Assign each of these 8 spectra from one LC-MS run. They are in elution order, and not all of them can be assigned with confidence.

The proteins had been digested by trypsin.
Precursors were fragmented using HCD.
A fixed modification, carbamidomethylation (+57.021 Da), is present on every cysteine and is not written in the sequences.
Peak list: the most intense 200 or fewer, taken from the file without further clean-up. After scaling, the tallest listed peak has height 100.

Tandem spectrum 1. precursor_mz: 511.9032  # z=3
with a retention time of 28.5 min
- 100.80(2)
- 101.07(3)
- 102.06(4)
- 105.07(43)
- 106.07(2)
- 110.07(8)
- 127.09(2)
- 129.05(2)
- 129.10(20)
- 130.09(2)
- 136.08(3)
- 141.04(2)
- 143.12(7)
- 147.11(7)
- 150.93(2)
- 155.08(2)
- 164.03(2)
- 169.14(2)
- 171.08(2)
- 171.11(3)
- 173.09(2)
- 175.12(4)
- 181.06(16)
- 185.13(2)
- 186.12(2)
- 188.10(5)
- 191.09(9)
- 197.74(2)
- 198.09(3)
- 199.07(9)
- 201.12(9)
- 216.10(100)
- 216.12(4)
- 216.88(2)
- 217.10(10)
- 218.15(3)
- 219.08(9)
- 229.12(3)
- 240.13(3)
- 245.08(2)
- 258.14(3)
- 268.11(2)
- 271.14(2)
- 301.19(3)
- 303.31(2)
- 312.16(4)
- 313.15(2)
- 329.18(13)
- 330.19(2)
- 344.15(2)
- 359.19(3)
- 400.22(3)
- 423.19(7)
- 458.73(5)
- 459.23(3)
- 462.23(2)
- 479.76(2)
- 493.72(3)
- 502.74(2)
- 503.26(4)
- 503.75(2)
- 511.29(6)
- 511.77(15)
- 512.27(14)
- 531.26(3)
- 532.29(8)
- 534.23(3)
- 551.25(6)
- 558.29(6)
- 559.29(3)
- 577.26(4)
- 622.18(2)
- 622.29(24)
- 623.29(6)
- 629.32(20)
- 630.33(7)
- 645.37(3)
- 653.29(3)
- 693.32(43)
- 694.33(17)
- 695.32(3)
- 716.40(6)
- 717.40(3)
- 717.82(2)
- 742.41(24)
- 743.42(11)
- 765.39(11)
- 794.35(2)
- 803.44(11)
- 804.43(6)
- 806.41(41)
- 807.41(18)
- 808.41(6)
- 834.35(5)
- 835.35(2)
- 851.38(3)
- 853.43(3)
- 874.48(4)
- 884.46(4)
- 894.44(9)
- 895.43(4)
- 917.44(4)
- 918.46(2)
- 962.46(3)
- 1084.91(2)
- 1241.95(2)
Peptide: VEDEVKDQDEEAK
Confidence: 0.90
Modified residues: none
Precursor neutral mass: 1532.688 Da
Fragment assignments: {"101.07": "Q immonium", "102.06": "E immonium", "129.10": "y1-H2O+", "130.09": "y1-NH3+", "147.11": "y1+", "201.12": "a2+", "218.15": "y2+", "229.12": "b2+", "329.18": "y3-H2O+", "344.15": "b3+", "531.26": "y9++", "653.29": "y11++", "717.82": "y12++", "834.35": "y7+", "835.35": "y7+ iso1", "962.46": "y8+"}

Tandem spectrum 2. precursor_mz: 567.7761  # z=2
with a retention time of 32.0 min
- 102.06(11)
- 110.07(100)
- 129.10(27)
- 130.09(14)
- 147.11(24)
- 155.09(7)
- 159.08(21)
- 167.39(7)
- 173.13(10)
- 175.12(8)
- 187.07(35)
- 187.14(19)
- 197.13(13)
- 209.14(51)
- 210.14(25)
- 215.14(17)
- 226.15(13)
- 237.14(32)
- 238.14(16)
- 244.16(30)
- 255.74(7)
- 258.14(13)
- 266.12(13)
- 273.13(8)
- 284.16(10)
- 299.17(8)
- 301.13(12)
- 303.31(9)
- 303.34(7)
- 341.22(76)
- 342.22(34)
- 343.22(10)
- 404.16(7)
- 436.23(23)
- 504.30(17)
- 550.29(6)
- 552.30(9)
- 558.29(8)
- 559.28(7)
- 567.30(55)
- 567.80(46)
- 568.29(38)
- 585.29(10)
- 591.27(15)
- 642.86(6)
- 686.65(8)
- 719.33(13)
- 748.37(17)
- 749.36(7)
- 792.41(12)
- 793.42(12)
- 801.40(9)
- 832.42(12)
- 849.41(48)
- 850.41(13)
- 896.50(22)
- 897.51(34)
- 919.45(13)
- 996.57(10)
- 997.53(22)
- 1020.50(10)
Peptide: DAVTYTEHAK
Confidence: 0.90
Modified residues: none
Precursor neutral mass: 1133.538 Da
Fragment assignments: {"102.06": "E immonium", "110.07": "H immonium", "129.10": "y1-H2O+", "130.09": "y1-NH3+", "147.11": "y1+", "159.08": "a2+", "187.07": "b2+", "258.14": "a3+", "748.37": "y6+", "849.41": "y7+"}

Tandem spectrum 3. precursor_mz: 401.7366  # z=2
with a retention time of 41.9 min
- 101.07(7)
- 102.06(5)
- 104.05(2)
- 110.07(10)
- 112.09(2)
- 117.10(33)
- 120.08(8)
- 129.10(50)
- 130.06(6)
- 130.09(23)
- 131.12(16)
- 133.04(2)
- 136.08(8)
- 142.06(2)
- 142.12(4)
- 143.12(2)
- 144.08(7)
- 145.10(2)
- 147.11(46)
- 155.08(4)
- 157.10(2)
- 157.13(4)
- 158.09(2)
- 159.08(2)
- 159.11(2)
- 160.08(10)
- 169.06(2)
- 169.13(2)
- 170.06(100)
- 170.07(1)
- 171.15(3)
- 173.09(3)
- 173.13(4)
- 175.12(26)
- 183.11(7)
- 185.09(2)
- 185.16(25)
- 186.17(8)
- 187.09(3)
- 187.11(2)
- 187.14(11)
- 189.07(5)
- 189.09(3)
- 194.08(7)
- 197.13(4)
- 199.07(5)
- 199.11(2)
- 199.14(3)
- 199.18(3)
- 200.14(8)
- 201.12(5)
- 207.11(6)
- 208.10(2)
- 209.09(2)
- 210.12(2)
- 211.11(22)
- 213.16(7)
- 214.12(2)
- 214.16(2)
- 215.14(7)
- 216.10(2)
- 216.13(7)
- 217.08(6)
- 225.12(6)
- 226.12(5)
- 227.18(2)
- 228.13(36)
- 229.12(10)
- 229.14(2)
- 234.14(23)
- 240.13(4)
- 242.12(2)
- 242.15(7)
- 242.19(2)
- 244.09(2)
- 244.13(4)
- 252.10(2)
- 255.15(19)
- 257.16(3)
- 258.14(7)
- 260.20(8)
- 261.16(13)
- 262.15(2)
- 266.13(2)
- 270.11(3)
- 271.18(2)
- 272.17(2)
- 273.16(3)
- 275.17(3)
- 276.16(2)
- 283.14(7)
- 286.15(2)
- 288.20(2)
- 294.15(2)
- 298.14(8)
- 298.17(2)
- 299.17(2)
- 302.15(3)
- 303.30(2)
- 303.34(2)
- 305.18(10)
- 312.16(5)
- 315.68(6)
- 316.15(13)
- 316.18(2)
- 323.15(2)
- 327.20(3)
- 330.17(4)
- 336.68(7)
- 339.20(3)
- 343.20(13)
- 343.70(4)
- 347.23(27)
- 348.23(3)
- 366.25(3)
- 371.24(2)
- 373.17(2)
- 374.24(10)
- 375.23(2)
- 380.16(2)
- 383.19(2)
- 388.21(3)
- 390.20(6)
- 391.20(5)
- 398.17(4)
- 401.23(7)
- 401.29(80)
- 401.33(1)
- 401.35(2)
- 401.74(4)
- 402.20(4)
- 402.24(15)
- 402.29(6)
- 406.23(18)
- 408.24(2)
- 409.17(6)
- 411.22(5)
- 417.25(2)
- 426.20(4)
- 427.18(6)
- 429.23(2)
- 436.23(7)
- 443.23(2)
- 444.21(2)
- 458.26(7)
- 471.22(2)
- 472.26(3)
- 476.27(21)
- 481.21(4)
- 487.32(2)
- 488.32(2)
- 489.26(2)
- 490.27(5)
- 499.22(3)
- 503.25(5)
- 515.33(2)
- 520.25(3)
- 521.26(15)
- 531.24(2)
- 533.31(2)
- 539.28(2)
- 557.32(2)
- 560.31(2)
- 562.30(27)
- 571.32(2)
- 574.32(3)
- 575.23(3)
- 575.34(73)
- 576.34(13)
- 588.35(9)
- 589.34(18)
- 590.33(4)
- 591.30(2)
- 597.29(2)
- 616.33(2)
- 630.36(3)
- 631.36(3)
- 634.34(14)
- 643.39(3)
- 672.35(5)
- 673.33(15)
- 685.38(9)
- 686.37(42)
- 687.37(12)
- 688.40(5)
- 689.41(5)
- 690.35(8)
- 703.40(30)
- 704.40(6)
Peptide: none found
Precursor neutral mass: 801.459 Da

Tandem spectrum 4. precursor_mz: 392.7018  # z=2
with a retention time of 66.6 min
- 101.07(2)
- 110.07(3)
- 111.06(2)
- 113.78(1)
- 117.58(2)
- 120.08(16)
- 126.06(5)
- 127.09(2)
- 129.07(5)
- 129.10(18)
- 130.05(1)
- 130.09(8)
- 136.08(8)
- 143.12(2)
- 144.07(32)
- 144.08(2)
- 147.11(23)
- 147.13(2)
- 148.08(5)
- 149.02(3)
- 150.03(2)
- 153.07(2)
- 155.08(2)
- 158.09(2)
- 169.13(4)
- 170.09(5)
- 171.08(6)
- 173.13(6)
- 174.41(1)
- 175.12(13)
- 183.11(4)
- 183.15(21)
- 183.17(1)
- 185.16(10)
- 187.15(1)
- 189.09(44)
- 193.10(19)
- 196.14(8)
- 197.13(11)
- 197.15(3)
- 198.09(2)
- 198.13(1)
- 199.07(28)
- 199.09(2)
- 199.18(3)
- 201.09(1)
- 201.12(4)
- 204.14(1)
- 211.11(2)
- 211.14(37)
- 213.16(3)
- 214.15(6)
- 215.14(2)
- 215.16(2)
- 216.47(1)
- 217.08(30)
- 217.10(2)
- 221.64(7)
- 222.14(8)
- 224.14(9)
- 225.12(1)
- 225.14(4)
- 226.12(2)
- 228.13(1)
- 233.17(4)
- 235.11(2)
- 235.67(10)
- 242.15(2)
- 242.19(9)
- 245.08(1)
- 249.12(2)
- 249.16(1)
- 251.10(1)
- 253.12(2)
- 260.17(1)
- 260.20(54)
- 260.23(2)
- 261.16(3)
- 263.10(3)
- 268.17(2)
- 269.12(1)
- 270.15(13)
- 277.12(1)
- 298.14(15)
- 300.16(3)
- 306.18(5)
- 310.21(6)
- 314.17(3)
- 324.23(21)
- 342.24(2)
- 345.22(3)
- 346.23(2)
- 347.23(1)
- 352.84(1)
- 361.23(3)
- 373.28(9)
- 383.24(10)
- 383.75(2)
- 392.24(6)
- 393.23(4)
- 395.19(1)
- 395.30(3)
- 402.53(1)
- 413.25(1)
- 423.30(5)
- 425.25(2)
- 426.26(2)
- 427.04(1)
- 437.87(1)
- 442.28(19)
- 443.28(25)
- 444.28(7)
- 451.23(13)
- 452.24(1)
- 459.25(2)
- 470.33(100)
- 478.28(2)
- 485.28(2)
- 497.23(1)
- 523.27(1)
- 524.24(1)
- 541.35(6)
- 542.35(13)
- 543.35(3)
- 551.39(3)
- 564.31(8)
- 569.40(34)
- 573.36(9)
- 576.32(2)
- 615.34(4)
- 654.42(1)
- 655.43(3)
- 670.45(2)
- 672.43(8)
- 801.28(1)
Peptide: none found
Precursor neutral mass: 783.389 Da

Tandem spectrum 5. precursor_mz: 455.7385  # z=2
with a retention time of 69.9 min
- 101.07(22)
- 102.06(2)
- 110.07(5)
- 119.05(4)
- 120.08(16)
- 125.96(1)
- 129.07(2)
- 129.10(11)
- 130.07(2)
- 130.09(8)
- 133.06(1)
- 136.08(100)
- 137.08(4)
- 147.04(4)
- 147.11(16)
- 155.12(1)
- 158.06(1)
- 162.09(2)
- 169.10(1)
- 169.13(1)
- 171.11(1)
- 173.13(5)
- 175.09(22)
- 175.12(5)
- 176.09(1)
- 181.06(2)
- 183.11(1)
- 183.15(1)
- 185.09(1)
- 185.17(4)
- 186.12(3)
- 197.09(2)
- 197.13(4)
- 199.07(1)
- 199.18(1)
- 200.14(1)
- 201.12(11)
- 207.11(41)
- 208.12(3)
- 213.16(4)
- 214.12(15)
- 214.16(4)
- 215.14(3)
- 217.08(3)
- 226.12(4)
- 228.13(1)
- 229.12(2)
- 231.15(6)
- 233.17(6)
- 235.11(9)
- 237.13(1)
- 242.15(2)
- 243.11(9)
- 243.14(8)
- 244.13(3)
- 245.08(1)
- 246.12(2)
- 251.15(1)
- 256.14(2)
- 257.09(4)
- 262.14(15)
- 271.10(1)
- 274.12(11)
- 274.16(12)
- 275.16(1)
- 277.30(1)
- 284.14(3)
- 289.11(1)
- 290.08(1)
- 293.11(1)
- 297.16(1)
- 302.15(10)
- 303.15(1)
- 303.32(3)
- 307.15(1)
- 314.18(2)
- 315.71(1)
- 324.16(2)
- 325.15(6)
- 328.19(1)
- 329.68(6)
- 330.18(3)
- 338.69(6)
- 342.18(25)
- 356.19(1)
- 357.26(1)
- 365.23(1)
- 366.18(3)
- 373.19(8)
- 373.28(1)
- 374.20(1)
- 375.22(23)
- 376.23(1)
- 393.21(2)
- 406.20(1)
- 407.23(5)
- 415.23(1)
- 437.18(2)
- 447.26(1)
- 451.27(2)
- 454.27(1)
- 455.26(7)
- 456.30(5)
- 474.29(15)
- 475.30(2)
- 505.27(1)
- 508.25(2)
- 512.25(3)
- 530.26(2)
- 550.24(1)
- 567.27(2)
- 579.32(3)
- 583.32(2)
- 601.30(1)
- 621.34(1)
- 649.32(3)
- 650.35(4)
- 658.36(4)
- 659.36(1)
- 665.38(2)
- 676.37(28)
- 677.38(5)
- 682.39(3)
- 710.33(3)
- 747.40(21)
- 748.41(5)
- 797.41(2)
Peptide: unknown
Precursor neutral mass: 909.462 Da

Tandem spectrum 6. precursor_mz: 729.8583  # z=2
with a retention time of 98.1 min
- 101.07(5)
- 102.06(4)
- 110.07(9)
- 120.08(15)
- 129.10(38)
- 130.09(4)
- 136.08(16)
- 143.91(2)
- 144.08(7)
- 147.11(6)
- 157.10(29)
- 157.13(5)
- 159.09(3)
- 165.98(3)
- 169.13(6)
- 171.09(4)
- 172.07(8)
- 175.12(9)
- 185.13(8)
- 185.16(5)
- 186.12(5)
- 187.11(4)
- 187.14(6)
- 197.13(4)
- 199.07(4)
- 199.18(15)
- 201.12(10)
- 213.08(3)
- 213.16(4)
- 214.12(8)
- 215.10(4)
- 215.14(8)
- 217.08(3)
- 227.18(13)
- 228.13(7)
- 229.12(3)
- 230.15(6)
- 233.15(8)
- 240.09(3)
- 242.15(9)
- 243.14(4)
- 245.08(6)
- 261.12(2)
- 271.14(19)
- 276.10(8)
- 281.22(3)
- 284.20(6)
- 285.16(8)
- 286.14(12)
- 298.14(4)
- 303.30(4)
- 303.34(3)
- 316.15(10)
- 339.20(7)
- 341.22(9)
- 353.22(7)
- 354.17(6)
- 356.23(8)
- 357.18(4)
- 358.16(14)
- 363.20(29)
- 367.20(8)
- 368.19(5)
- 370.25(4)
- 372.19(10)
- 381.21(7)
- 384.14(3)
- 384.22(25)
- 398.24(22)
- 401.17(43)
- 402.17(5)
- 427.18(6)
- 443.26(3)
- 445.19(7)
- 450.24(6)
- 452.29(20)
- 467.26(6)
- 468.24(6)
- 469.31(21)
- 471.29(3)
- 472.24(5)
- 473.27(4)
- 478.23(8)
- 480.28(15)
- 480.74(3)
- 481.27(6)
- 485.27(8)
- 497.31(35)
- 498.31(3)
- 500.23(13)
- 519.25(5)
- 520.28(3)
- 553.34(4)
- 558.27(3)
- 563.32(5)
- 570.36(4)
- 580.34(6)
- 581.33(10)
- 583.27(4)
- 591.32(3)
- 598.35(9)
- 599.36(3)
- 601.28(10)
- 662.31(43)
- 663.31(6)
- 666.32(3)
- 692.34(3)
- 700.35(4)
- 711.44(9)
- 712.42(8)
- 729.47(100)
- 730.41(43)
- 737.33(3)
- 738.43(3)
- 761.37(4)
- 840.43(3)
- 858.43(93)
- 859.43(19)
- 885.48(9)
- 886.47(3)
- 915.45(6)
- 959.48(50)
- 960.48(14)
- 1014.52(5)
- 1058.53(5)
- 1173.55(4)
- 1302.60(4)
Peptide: no confident match
Precursor neutral mass: 1457.702 Da

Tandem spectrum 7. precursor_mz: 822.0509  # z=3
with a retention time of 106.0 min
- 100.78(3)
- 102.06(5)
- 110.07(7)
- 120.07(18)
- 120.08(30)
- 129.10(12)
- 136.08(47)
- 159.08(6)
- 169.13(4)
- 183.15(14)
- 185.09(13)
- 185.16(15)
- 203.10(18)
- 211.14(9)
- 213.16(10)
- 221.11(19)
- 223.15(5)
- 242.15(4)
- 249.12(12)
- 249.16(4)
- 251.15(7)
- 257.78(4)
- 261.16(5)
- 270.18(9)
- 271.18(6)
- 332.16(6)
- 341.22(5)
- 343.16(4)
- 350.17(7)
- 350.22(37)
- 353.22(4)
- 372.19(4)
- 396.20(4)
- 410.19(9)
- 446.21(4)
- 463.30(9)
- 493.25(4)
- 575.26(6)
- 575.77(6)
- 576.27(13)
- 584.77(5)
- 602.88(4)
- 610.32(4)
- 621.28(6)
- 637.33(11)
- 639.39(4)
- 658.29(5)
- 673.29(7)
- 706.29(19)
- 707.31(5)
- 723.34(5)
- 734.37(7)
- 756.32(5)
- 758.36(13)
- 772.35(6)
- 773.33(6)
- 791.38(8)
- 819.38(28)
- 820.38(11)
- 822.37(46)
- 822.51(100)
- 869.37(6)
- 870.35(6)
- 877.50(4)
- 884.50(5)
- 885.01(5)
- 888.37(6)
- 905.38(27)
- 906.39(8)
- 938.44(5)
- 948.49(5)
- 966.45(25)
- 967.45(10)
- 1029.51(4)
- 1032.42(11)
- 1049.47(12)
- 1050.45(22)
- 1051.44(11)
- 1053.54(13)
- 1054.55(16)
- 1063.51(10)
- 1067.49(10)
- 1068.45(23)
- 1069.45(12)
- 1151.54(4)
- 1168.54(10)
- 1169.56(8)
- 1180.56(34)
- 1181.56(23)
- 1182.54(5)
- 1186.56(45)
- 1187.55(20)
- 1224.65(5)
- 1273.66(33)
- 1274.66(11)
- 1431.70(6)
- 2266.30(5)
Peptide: unidentified
Precursor neutral mass: 2463.131 Da

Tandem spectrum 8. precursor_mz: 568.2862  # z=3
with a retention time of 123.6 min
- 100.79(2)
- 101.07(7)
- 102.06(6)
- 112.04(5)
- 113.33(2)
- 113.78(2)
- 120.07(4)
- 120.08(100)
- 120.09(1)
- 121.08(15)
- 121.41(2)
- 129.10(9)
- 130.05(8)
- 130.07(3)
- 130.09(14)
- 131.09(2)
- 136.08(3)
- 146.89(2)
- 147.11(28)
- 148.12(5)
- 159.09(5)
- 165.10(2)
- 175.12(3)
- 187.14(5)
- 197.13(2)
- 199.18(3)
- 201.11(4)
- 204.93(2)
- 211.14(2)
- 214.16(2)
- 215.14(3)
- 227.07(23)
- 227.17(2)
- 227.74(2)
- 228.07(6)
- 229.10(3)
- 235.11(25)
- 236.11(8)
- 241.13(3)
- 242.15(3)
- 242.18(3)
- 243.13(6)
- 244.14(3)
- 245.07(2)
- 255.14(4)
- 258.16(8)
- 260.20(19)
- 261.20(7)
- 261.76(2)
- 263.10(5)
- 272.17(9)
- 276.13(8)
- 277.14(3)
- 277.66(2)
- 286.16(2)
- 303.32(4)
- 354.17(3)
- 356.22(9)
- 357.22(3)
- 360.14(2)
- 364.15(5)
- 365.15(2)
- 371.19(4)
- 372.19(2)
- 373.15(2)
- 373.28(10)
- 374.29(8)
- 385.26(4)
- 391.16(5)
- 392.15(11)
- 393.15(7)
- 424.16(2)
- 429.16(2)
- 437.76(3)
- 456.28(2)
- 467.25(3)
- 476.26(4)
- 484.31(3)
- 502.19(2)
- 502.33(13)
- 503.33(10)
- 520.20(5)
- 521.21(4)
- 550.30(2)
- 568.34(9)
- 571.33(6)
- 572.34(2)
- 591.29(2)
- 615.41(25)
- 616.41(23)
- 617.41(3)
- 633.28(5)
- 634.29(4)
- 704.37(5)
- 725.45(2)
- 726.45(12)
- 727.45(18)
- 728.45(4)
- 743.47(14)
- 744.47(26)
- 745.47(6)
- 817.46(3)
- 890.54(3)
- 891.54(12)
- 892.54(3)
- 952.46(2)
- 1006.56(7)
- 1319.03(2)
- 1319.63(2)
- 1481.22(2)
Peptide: unidentified
Precursor neutral mass: 1701.837 Da